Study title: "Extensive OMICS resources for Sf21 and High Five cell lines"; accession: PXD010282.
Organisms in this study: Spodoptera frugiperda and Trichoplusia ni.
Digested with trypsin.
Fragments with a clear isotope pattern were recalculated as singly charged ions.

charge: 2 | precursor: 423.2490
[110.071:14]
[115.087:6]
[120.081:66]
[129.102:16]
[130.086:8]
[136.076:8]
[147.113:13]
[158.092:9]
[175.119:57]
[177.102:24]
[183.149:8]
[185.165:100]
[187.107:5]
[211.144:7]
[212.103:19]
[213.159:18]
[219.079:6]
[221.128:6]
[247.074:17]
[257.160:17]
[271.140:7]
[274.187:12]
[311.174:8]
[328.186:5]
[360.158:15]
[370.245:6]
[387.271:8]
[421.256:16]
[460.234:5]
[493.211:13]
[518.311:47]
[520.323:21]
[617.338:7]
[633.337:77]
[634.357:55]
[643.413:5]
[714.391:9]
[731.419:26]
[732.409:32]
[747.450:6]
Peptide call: LVDMLVR
Chance of being right: 65%
Other possibilities: IVDMLVR [35%]
The I/L forms fit the peaks equally well.
Neutral mass: 844.483 Da
Fragment matches, taking the likeliest candidate: 158.092 y1-NH3 | 175.119 y1 | 185.165 a2 | 213.159 b2 | 219.079 int(DM-CO) | 247.074 int(DM) | 257.160 y2-NH3 | 274.187 y2 | 328.186 b3 | 360.158 int(DML) | 370.245 y3-NH3 | 387.271 y3 | 518.311 y4 | 633.337 y5 | 714.391 y6-H2O | 732.409 y6